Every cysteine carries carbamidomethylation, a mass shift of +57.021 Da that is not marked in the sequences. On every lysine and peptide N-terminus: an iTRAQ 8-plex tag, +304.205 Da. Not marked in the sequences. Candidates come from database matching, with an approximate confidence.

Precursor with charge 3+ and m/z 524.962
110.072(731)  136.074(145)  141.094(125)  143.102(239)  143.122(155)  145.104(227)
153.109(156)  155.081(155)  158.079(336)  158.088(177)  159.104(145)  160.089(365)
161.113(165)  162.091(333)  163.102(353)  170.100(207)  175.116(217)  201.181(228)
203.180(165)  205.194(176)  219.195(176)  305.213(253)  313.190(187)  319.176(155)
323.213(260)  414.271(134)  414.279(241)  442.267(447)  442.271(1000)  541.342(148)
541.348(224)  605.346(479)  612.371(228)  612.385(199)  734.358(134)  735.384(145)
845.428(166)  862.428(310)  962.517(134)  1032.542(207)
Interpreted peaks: 175.116 is y1 +R, 605.346 is y5, 862.428 is y7 +QE, 1032.542 is y9 +AV, 442.271 is b1 +H, 541.342 is b2 +V, 612.371 is b3 +A, 845.428 is y7-17, 414.279 is a1, 110.072 is imm(H), 136.074 is imm(Y), 305.213 is cleaved tag
Ranking:
1. HVAVQEGPLYR - secure
PTMs: only the fixed ones | Calculated mass: 1571.8727 Da | Share of listed intensity explained: 41% | Cleavages seen: 6 of 10 | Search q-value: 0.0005 | Precursor neutral mass: 1571.864 Da

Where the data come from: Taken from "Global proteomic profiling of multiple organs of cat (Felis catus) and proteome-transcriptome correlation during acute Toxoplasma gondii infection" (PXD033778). The sample is from Felis catus. The sample: time: 7 days post-infection. The proteins were cleaved with trypsin. Measurements were performed with TripleTOF 5600 as the instrument.